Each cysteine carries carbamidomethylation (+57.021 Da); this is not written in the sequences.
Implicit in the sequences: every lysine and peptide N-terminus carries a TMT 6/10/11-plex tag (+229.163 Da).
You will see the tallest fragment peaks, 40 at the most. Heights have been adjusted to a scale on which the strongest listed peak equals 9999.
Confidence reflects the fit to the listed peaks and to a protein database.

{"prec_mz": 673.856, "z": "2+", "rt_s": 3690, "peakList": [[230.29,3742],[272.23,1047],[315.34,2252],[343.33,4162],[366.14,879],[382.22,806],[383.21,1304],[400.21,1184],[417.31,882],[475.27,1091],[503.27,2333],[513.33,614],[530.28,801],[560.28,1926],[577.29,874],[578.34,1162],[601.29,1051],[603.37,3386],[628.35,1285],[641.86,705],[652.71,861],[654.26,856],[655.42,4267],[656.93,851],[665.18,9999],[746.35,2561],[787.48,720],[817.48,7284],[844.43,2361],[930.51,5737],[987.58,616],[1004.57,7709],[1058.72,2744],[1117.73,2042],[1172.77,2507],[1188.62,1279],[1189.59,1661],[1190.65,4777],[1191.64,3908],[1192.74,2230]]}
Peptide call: LCGDAAIQNR - 99%
Bonds covered: 8 of 9; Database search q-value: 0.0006; Protein: Actin (PAPYR_2869, A0ABQ8UP96); Residues: 41-50
Fragment ions: 417.31: y3+; 530.28: y4+; 601.29: y5+; 787.48: y7+; 844.43: y8+; 1004.57: y9+; 343.33: b1+; 503.27: b2+; 560.28: b3+; 746.35: b5+; 817.48: b6+; 930.51: b7+; 1058.72: b8+; 1172.77: b9+; 272.23: y2-NH3+; 400.21: y3-NH3+; 513.33: y4-NH3+; 655.42: y6-NH3+; 987.58: y9-NH3+; 315.34: a1+; 475.27: a2+; 665.18: prec-H2O++

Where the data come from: The specimen is from Paratrimastix pyriformis. Recorded for this sample: material: cells; tmt channels: differential centrifugation subcellular fractions (LOPIT). The protease used was trypsin. Setup: Orbitrap Fusion, CID. Fragment tolerance: 0.5 m/z.